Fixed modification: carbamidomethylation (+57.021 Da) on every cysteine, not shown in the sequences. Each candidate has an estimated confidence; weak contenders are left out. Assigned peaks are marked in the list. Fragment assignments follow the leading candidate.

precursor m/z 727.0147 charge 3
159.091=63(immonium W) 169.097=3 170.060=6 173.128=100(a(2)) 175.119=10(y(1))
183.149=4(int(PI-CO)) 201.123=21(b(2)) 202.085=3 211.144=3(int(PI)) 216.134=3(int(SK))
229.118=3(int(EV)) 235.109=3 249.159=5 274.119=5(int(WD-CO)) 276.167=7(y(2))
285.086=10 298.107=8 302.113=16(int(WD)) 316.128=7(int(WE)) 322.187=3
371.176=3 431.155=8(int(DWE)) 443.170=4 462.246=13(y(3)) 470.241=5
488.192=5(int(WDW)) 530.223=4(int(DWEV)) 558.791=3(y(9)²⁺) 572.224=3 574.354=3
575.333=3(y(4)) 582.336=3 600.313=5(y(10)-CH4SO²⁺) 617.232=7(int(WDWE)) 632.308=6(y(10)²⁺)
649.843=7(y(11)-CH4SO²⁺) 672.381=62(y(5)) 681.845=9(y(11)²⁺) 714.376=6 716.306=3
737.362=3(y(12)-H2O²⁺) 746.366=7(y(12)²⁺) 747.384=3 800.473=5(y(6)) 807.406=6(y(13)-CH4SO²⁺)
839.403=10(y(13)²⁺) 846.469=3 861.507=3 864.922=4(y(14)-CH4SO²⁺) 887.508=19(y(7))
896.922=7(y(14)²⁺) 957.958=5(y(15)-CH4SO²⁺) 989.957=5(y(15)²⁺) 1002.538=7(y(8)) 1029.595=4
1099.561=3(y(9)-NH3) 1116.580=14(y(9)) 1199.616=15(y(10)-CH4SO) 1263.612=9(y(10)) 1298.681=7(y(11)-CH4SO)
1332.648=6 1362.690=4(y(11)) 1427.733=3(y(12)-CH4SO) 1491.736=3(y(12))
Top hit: TVWDWEVM[Oxidation]NDSKPIWTR
Chance of being right: 0.99
PTMs: oxidation on M8
Molecular formula: C99H143N25O29S
Intensity explained: 85%
Cleavages seen: 15 of 16
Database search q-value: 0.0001
Protein match: Heat shock protein 83 (AaeL_AAEL012827, A0A1S4FX86)
Protein positions: 336-352
Observed mass: 2178.022 Da

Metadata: Species listed for the study: Aedes aegypti and Dengue virus. The peptides come from proteins digested with trypsin.